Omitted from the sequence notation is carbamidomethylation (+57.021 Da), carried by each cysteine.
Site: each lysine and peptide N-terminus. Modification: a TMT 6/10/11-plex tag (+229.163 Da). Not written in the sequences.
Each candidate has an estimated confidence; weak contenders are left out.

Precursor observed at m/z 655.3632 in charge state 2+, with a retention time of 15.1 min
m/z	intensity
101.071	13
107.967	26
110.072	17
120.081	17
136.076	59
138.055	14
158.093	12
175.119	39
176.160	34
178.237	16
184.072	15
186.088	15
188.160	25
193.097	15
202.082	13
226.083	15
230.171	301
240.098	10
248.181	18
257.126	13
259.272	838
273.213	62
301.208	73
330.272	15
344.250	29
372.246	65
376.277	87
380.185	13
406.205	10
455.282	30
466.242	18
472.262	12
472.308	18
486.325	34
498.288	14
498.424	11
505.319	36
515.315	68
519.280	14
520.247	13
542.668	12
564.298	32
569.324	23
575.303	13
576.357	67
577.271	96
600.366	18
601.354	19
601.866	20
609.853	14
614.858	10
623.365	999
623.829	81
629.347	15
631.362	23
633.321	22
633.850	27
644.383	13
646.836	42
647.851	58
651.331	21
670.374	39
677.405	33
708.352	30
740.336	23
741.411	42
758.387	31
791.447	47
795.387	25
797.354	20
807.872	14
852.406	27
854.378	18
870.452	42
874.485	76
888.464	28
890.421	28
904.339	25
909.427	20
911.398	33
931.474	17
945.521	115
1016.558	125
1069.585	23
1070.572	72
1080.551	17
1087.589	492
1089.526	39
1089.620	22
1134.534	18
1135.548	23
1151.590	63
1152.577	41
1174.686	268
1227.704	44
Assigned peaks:
y1 +K	376.277
y2 +E	505.319
y3 +A	576.357
y4 +T	677.405
y5 +N	791.447
b1 +A	301.208
b2 +A	372.246
b3 +M[Oxidation]	519.280
b4 +N	633.321
y6-CH4SO	874.485
y7-CH4SO	945.521
b3-CH4SO	455.282
b4-CH4SO	569.324
b5-CH4SO	670.374
b6-CH4SO	741.411
b7-CH4SO	870.452
a1	273.213
a2	344.250
precursor-CH4SO^2	623.365
intact tag	230.171
Top candidate: AAM[Oxidation]NTAEK
Reliability: 90%
Elemental formula: C49[13C]8H98N12[15N]2O18S; Precursor mass error: +0.4 ppm; Share of listed intensity explained: 38%; Cleavages seen: 7 of 7; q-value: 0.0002; Source protein: Probable murein peptide carboxypeptidase (ykfA, O34851); Species: Bacillus subtilis; Measured neutral mass: 1308.712 Da; Order not shown by the fragments: none

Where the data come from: The specimen is from Bacillus subtilis PY79. Sample details: strain: PY79; material: mature spores; extract: high pH reversed-phase peptide fraction; fraction: 2. The proteins had been digested by trypsin. The spectra were recorded on Orbitrap Fusion.